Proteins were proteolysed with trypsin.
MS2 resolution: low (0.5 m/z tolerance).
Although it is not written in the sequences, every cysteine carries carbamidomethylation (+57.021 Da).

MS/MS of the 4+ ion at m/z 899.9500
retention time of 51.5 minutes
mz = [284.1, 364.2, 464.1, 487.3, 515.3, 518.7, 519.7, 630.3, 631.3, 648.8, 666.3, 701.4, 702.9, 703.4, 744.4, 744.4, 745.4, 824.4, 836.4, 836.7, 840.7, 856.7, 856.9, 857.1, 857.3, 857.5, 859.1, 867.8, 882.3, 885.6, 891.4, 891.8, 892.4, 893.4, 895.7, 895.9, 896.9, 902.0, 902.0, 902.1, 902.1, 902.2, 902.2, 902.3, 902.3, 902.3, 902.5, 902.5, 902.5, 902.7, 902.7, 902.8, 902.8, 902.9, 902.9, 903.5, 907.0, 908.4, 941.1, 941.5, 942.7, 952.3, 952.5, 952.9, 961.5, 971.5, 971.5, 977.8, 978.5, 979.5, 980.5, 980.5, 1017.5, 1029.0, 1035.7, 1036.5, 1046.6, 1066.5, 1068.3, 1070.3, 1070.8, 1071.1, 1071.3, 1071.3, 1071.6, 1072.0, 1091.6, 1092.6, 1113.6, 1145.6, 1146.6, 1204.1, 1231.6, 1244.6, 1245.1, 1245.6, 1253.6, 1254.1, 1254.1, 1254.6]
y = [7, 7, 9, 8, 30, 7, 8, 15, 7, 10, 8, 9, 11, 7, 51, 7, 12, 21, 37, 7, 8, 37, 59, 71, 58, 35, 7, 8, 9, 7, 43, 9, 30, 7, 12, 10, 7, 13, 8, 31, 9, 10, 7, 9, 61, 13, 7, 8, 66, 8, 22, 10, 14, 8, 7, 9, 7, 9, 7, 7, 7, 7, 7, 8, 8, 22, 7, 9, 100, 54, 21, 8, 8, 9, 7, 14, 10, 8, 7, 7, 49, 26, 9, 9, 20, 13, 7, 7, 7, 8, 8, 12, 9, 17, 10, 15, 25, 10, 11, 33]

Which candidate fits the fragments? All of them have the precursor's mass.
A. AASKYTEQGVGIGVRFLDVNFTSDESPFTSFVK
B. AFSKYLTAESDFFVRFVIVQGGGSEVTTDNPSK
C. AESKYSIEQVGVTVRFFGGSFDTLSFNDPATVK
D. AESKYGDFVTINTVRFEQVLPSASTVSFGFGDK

AESKYSIEQVGVTVRFFGGSFDTLSFNDPATVK, option C. How many b and y ions does each candidate match? 8 for A, 4 for B, 24 for C and 5 for D.

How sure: near certain, 99%
What each peak is: 515.3 -> y5 | 518.7 -> b9++ | 630.3 -> y6 | 631.3 -> y6 M+1 | 666.3 -> b6 | 702.9 -> y19+++ | 744.4 -> y7 | 824.4 -> b15++ | 836.4 -> b23+++ | 891.4 -> y8 | 895.7 -> prec-H2O++++ | 902.3 -> y17++ | 908.4 -> b8 | 961.5 -> y9-NH3 | 971.5 -> b17++ | 978.5 -> y9 | 979.5 -> y9 M+1 | 1029.0 -> b19++ | 1036.5 -> b9 | 1091.6 -> y10 | 1231.6 -> y23++ | 1244.6 -> b23-H2O++ | 1253.6 -> b23++